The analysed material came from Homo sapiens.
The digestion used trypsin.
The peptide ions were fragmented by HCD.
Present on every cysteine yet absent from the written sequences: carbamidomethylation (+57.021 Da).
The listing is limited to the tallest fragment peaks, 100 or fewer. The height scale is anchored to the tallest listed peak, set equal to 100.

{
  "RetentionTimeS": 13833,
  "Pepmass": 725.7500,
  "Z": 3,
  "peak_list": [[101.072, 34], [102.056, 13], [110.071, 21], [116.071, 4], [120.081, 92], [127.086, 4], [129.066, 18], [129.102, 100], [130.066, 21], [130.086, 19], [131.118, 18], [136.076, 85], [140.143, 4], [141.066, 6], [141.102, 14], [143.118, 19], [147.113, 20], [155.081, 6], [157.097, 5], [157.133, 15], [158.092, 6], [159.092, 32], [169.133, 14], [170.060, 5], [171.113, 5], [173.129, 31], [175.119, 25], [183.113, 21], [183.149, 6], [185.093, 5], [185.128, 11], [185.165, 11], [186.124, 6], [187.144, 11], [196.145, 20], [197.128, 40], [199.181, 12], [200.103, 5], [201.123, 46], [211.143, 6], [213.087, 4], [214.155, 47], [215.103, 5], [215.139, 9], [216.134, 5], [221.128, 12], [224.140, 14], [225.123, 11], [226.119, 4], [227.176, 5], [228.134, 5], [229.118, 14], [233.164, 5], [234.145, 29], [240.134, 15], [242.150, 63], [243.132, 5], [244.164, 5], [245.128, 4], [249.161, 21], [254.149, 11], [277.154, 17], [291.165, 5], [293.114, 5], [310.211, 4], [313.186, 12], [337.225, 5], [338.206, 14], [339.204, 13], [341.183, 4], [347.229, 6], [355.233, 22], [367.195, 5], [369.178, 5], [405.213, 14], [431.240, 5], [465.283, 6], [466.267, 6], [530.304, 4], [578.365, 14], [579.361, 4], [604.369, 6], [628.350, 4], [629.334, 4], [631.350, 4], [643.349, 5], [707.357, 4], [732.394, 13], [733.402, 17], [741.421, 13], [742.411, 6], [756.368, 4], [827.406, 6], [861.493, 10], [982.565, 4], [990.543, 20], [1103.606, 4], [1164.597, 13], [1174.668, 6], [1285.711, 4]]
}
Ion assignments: a1+ (101.072) | imm E (102.056) | y1-H2O+ (129.102) | y1-NH3+ (130.086) | imm Y (136.076) | y1+ (147.113) | a2+ (214.155) | y2-H2O+ (216.134) | b2-H2O+ (224.140) | b2-NH3+ (225.123) | y2+ (234.145) | b2+ (242.150) | internal LQA (313.186) | b3-H2O+ (337.225) | b3-NH3+ (338.206) | y3+ (347.229) | b3+ (355.233) | internal QLY (405.213) | b4-H2O+ (465.283) | b4-NH3+ (466.267) | b5-H2O+ (578.365) | y6+ (604.369) | y12-NH3++ (643.349) | y7+ (733.402) | b6-H2O+ (741.421) | b6-NH3+ (742.411) | y8+ (861.493) | b8-H2O+ (982.565) | y9+ (990.543) | y11+ (1174.668) | y12-NH3+ (1285.711)
Candidate sequences:
- QLLQLYLQALEKEGSLLSK selected as M+1, 75%
- QLLQLYLQ(deam)ALEKEGSLLSK, 10%
A deamidated peptide is hard to tell from a heavier isotope of the unmodified one.
Source protein: DNA fragmentation factor subunit alpha (DFFA, O00273)
Position in protein: 190-208
Taxon: Homo sapiens
Neutral mass: 2174.228 Da (M+1 peak)